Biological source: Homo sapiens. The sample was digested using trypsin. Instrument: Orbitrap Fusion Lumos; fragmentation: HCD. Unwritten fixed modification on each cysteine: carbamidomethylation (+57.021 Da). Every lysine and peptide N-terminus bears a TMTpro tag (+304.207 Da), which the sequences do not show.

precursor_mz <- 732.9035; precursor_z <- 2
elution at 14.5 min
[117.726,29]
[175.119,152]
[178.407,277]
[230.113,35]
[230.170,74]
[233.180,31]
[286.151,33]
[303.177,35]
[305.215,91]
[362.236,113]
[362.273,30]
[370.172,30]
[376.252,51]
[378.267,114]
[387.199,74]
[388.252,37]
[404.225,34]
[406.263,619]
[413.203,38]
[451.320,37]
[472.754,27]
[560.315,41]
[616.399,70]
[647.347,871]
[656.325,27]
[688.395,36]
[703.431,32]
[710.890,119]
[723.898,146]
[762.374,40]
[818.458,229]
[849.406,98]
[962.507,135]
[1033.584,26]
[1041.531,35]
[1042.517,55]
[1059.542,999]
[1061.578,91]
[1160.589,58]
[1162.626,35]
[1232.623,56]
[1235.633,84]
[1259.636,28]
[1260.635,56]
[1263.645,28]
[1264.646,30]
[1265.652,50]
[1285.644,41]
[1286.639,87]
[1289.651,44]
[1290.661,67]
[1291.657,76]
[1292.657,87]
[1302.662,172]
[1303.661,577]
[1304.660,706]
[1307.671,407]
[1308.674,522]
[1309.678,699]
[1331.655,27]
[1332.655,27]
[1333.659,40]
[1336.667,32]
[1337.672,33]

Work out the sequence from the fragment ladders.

For the precursor at m/z 732.9035 in charge state 2+, the neutral mass is 1463.792 Da.

y series, C-terminal end first, starting from the mass of water plus a proton (19.018):
y1 175.119: +156.101 = R
y2 303.177: +128.058 = Q
y3 404.225: +101.048 = T
y 560.315: +156.090 = a gap, perhaps R, or G + V
y 647.347: +87.032 = S
y 762.374: +115.027 = D
y 849.406: +87.032 = S
y 1059.542: +210.136 = a gap, perhaps L/I + P
Delta (MH+ - last y): 405.26 = T with the terminal +304.21

Here is the b series, read from the N-terminus and starting from a proton (1.007):
b1 406.263: +405.256 = T with the terminal +304.21
b3 616.399: +210.136 = a gap, perhaps L/I + P
b4 703.431: +87.032 = S
b5 818.458: +115.027 = D
b7 962.507: +144.049 = a gap, perhaps G + S
b8 1061.578: +99.071 = V
b9 1162.626: +101.048 = T
Step from the last b ion to MH+ less water: 284.16 = a gap, perhaps Q + R

b 962.507 plus y 560.315 differs from the neutral mass plus two protons by 57.01 = G

From these steps alone: T{210.136}SDSGVTQR.

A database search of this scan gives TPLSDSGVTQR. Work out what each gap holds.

210.136 Da is PL, whose residues add up to 210.137.
Calculated mass 1463.790 Da; observed 1463.792 Da.

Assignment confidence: confident
Annotated peaks: y1 at 175.119 | internal TQ at 230.113 | y2-NH3 at 286.151 | y2 at 303.177 | intact tag at 305.215 | a1 at 378.267 | y3-NH3 at 387.199 | y3 at 404.225 | b1 at 406.263 | internal PLSD at 413.203 | y5 at 560.315 | b3 at 616.399 | y6 at 647.347 | b4 at 703.431 | precursor-H2O++ at 723.898 | y7 at 762.374 | b5 at 818.458 | y8 at 849.406 | b7 at 962.507 | a8 at 1033.584 | y10-H2O at 1041.531 | y10-NH3 at 1042.517 | y10 at 1059.542 | b8 at 1061.578 | b9 at 1162.626